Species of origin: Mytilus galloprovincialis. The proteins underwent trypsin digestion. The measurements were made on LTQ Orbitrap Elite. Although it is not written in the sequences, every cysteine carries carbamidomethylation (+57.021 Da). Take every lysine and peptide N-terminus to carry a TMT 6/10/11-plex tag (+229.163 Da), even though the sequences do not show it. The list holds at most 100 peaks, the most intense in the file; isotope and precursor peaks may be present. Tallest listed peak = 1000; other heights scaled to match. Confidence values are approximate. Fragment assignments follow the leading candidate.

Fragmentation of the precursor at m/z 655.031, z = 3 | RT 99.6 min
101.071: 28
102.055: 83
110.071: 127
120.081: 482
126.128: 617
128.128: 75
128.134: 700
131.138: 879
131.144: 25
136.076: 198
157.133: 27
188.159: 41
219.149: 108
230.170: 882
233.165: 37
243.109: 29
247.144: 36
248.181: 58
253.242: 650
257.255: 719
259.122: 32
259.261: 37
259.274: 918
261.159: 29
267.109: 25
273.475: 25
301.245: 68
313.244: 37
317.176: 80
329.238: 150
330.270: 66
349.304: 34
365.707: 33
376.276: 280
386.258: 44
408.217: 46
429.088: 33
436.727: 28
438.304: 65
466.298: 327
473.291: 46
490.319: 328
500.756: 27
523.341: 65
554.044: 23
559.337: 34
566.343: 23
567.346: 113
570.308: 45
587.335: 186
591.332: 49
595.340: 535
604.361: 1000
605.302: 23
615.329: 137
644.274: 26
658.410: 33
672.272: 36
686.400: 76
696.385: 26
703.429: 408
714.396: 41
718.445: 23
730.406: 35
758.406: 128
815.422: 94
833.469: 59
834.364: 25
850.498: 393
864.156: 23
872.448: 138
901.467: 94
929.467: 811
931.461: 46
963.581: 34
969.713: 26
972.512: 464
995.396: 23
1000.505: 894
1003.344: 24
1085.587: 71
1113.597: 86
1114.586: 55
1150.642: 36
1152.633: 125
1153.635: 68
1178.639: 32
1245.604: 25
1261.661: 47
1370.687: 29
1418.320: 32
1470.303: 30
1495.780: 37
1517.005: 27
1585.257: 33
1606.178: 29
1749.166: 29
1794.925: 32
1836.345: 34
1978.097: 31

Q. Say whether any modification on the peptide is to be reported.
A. No, none.

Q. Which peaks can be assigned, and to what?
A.
376.276: y1 +K
490.319: y2 +N
604.361: y3 +N
703.429: y4 +V
850.498: y5 +F
963.581: y6 +I
329.238: b1 +V
466.298: b2 +H
595.340: b3 +E
758.406: b4 +Y
815.422: b5 +G
408.217: b5++
872.448: b6 +G
436.727: b6++
929.467: b7 +G
1000.505: b8 +A
500.756: b8++
1113.597: b9 +I
473.291: y2-NH3
587.335: y3-NH3
686.400: y4-NH3
833.469: y5-NH3
301.245: a1
438.304: a2
567.346: a3
730.406: a4
901.467: a7
972.512: a8
1085.587: a9
219.149: int FV-CO
233.165: int IF-CO
243.109: int GGGA
247.144: int FV
261.159: int IF
267.109: int HE
102.055: immonium E
110.071: immonium H
120.081: immonium F
136.076: immonium Y
230.170: whole tag
126.128: reporter
128.128: reporter
128.134: reporter
131.138: reporter
131.144: reporter

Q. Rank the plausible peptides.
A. VHEYGGGAIFVNNK
Match probability: 99%

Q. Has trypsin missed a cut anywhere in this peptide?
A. It has none.